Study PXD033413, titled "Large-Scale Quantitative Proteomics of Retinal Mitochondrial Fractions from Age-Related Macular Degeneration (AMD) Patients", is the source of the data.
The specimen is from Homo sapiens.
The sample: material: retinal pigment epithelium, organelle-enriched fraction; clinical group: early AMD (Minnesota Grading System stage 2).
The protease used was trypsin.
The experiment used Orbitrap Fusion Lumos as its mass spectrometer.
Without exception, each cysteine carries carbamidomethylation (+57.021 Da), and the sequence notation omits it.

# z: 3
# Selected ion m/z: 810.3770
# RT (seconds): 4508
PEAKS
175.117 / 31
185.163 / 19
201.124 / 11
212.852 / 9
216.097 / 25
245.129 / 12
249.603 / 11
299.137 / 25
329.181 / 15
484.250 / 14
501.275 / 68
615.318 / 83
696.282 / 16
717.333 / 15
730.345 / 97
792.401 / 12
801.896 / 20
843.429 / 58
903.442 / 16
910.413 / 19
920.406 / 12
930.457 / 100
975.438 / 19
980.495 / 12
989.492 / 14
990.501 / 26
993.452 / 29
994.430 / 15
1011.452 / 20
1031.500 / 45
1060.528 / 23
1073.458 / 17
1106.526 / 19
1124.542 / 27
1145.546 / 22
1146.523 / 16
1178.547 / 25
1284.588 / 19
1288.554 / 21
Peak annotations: 175.12 (y1), 201.12 (int. SL), 216.10 (int. NT), 299.14 (a2), 484.25 (y4-NH3), 501.28 (y4), 615.32 (y5), 696.28 (b5), 730.35 (y6), 843.43 (y7), 910.41 (b7), 930.46 (y8), 993.45 (b8-H2O), 1011.45 (b8), 1031.50 (y9), 1106.53 (b9-H2O), 1124.54 (b9), 1145.55 (y10), 1284.59 (b10), 1288.55 (y11-NH3)
Best match: YYTMHLTTLCNTSLDNPTQR
Probability correct: 99%
Formula: C103H161N29O35S2; Mass error: -2.5 ppm; Protein: ATP synthase mitochondrial F1 complex assembly factor 2 (ATPAF2, Q8N5M1); Protein positions: 103-122; Precursor neutral mass: 2428.109 Da; Residues whose order the peaks leave open: Y1-H5, L6-T7, P17-Q19